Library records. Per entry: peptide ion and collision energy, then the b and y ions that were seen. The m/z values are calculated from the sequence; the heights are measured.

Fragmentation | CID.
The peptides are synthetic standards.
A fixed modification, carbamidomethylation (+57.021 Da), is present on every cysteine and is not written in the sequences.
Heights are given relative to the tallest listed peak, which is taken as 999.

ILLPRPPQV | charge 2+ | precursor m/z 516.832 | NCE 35
227.175 454 b2+
246.145 1 y2+
297.210 3 b5++
340.259 371 b3+
343.198 1 y3+
347.206 39 y6++
403.748 463 y7++
437.312 3 b4+
440.250 36 y4+
458.292 97 b8++
460.290 15 y8++
593.413 37 b5+
596.352 10 y5+
690.466 3 b6+
693.404 999 y6+
787.519 2 b7+
806.488 334 y7+
915.577 9 b8+
919.572 10 y8+

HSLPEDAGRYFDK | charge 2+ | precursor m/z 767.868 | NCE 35
225.098 128 b2+
262.140 39 y2+
338.182 186 b3+
340.156 6 b6++
393.201 4 y6++
404.185 6 b8++
409.208 29 y3+
428.719 5 y7++
435.235 7 b4+
482.236 5 b9++
486.233 6 y8++
563.767 1 b10++
564.278 68 b5+
572.271 55 y4+
599.280 104 y10++
637.302 80 b11++
655.822 145 y11++
679.305 473 b6+
694.815 823 b12++
699.338 320 y12++
728.373 111 y5+
750.342 487 b7+
785.394 52 y6+
807.363 9 b8+
856.431 613 y7+
963.464 50 b9+
971.458 101 y8+
1100.501 28 y9+
1126.528 21 b10+
1197.553 999 y10+
1273.596 44 b11+
1310.638 248 y11+
1388.623 37 b12+
1397.670 84 y12+

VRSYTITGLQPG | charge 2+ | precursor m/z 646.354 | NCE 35
256.177 5 b2+
301.151 36 y3+
343.209 2 b3+
414.235 4 y4+
439.740 11 b8++
471.256 14 y5+
496.282 119 b9++
506.272 16 b4+
560.311 223 b10++
572.304 82 y6+
596.820 3 y11++
607.320 19 b5+
608.838 37 b11++
685.388 10 y7+
720.404 112 b6+
786.436 6 y8+
821.452 64 b7+
878.473 46 b8+
949.499 1 y9+
991.557 182 b9+
1036.531 7 y10+
1119.616 999 b10+

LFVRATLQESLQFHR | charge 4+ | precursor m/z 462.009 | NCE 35
175.119 60 y1+
196.440 1 y4+++
230.127 17 y3++
234.134 61 y5+++
258.668 14 b4++
261.160 270 b2+
263.145 13 y6+++
294.156 33 y4++
294.187 33 b5++
306.159 8 y7+++
312.178 39 y2+
344.711 37 b6++
348.846 46 y8+++
350.698 27 y5++
360.228 11 b3+
386.540 80 y9+++
394.214 102 y6++
401.253 52 b7++
420.223 23 y10+++
443.902 198 y11+++
459.246 1 y3+
465.282 2 b8++
495.936 126 y12+++
516.329 33 b4+
557.639 19 b14+++
577.981 999 y14+++
579.307 397 y9++
587.305 125 y4+
587.366 125 b5+
665.349 38 y11++
688.414 61 b6+
693.891 12 b12++
700.389 15 y5+
743.400 4 y12++
767.425 5 b13++
787.421 12 y6+
801.498 41 b7+
916.464 6 y7+
929.557 15 b8+
1058.599 1 b9+
1145.631 1 b10+

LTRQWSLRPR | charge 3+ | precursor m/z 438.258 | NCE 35
175.119 357 y1+
186.124 77 b3++
215.139 113 b2+
250.153 35 b4++
271.182 162 y4++
272.172 383 y2+
314.698 220 y5++
343.193 79 b5++
371.240 193 b3+
386.709 246 b6++
407.738 458 y6++
428.273 899 y3+
443.251 31 b7++
471.767 478 y7++
499.299 199 b4+
521.301 361 b8++
541.357 999 y4+
549.818 173 y8++
569.828 313 b9++
600.341 313 y9++
628.389 156 y5+
685.378 89 b5+
772.410 111 b6+
814.468 20 y6+
885.494 48 b7+
942.527 9 y7+
1098.628 4 y8+

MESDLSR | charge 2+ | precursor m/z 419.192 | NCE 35
175.119 29 y1+
261.090 402 b2+
262.151 98 y2+
289.151 2 y5++
348.122 42 b3+
353.672 6 y6++
375.235 129 y3+
463.149 56 b4+
490.262 70 y4+
576.233 22 b5+
577.294 999 y5+
663.265 9 b6+
706.337 234 y6+

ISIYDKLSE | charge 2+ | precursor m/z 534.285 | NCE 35
201.123 242 b2+
235.092 143 y2+
296.153 293 y5++
314.207 48 b3+
348.177 16 y3+
360.700 1 b6++
377.685 2 y6++
417.242 2 b7++
434.227 380 y7++
460.758 25 b8++
476.271 63 y4+
477.271 92 b4+
477.743 92 y8++
591.298 346 y5+
592.298 126 b5+
720.393 63 b6+
754.362 999 y6+
833.477 260 b7+
867.446 895 y7+
920.509 241 b8+
954.478 291 y8+

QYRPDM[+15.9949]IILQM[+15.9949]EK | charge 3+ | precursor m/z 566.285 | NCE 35
212.099 23 y3++
273.145 24 b4++
276.128 92 y4++
276.155 92 y2+
292.129 30 b2+
332.670 76 y5++
389.212 181 y6++
404.176 120 b6++
423.191 127 y3+
448.230 33 b3+
460.718 258 b7++
517.260 754 b8++
519.272 125 y8++
545.283 391 b4+
551.249 833 y4+
573.802 90 b9++
625.312 53 y10++
660.310 328 b5+
664.333 999 y5+
703.363 165 y11++
777.417 377 y6+
807.345 98 b6+
890.502 149 y7+
920.429 203 b7+
1033.514 44 b8+
1037.537 34 y8+

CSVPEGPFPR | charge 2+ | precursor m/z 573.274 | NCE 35
175.119 6 y1+
248.070 56 b2+
272.172 28 y2+
287.161 3 y5++
347.138 325 b3+
400.208 61 y7++
419.240 13 y3+
444.191 17 b4+
449.743 43 y8++
493.259 2 y9++
516.293 44 y4+
630.255 14 b6+
702.357 21 y6+
727.308 6 b7+
799.410 999 y7+
874.376 19 b8+
898.478 66 y8+
971.429 5 b9+
985.510 5 y9+

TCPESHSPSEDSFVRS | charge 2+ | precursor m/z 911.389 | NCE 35
262.086 11 b2+
262.151 11 y2+
359.138 3 b3+
361.219 5 y3+
488.181 18 b4+
492.198 1 b9++
508.288 23 y4+
512.241 1 y9++
555.757 6 y10++
575.213 13 b5+
595.320 199 y5+
614.233 3 b11++
624.286 15 y11++
657.749 1 b12++
667.802 47 y12++
710.347 67 y6+
712.272 82 b6+
731.283 5 b13++
732.323 12 y13++
780.817 999 b14++
780.850 999 y14++
799.304 184 b7+
839.389 31 y7+
858.868 120 b15++
860.865 45 y15++
896.357 3 b8+
926.421 17 y8+
983.389 8 b9+
1023.474 467 y9+
1110.506 331 y10+
1112.431 29 b10+
1227.458 156 b11+
1247.565 147 y11+
1314.490 7 b12+
1334.597 104 y12+
1461.559 6 b13+
1463.640 14 y13+
1560.627 120 b14+
1560.693 120 y14+

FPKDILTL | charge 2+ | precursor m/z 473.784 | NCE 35
233.150 593 y2+
245.128 47 b2+
346.234 34 y3+
351.723 9 y6++
357.713 32 b6++
373.223 18 b3+
400.250 122 y7++
408.237 707 b7++
459.318 9 y4+
488.250 22 b4+
574.345 6 y5+
601.334 83 b5+
702.440 148 y6+
714.419 999 b6+
799.492 69 y7+
815.466 610 b7+